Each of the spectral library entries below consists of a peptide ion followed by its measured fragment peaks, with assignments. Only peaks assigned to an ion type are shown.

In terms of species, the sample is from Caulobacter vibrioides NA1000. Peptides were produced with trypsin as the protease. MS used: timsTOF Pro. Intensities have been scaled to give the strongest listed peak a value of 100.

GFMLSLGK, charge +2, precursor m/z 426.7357
(205.098,6) b2+
(245.130,3) internal ML
(299.206,7) y3-H2O+
(317.218,11) y3+
(324.687,3) y6++
(336.139,2) b3+
(386.235,3) y4-H2O+
(389.212,4) y7-H2O++
(404.252,59) y4+
(417.735,5) precursor-H2O++
(479.236,4) internal FMLS
(517.326,30) y5+
(518.250,4) b5-H2O+
(630.369,6) y6-H2O+
(648.375,100) y6+
P(correct): 98%